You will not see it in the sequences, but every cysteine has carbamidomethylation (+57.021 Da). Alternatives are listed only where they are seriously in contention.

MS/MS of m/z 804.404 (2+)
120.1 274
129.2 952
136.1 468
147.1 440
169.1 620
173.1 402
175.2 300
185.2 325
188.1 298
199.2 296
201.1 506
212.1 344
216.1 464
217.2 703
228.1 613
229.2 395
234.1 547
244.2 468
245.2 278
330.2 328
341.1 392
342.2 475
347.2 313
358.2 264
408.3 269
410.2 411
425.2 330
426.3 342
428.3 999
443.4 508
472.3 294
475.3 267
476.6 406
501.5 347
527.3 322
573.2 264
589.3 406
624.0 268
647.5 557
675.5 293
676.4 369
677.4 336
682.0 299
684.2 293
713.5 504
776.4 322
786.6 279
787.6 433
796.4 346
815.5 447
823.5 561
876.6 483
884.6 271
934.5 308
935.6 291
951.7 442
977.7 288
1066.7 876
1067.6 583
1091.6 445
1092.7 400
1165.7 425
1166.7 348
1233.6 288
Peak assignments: [(129.2, "y1-18"), (1066.7, "y9"), (228.1, "b2"), (1067.6, "y9 isotope"), (823.5, "y7"), (234.1, "y2"), (443.4, "b4"), (342.2, "b3"), (951.7, "y8"), (147.1, "y1"), (1165.7, "y10"), (476.6, "y8(2+)"), (589.3, "y5"), (676.4, "y6"), (1166.7, "y10 isotope"), (426.3, "b4-17"), (425.2, "b4-18"), (347.2, "y3"), (682.0, "y12-18(2+)"), (1233.6, "a11"), (120.1, "imm(F)"), (475.3, "y4")]
Sequences that fit:
#1 LNNTVDQFSNQISK (confident)
Modified residues: none | Molecular formula: C68H110N20O25 | Monoisotopic mass: 1606.7951 Da | Share of listed intensity explained: 38% | Bonds covered: 12 of 13 | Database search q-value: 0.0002 | Protein: Basal-body rod modification protein FlgD (flgD, P57421) | Residues: 84-97 | Precursor neutral mass: 1606.793 Da

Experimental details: Sample organism: Buchnera aphidicola str. APS (Acyrthosiphon pisum). Sample details: strain: APS (symbiont of Acyrthosiphon pisum); material: Buchnera cells isolated from pea aphids; host: Acyrthosiphon pisum line LSR1, 4th instar. The peptides result from digestion with trypsin. These spectra were measured on Orbitrap Fusion. Fragment masses are of low resolution, good to about 0.5 m/z.